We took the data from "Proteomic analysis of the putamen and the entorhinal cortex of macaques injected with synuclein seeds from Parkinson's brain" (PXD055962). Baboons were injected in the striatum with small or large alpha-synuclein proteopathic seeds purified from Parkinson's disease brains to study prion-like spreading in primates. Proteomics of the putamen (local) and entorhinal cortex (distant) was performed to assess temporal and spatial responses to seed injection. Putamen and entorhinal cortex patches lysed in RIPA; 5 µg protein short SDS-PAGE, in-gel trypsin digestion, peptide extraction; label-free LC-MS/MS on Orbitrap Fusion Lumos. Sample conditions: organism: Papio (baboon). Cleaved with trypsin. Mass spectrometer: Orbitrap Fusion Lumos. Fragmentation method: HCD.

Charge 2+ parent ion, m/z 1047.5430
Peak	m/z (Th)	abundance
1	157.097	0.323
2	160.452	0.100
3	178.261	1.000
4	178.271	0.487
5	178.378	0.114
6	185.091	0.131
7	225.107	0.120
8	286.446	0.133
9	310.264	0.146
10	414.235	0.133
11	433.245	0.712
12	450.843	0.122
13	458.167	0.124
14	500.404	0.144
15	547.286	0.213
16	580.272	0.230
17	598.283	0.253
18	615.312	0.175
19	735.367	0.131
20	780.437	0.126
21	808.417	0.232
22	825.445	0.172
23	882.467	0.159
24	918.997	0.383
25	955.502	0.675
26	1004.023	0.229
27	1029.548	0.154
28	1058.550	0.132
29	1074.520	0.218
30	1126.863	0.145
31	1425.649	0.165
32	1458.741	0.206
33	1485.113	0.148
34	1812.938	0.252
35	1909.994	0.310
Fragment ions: y19^2+ = 955.502 | a2 = 157.097 | y19 = 1909.994 | y18 = 1812.938 | b9 = 808.417 | y20^2+ = 1004.023 | y10 = 1074.520 | y14 = 1458.741 | b2 = 185.091
Putative peptide: SPPPSGIATLVSGIAGEEQQR
Confidence: probable
Chemical formula: C89H148N26O32
Calculated monoisotopic mass: 2093.0753 Da
Precursor error: -1.8 ppm
Explained intensity: 30%
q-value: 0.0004
Source protein: Dynactin subunit 1 (DCTN1, A0A8I5NN68)
Protein positions: 1205-1225
Neutral mass: 2093.071 Da
Order taken from the database: P4-I7, A8-T9, L10-V11, S12-R21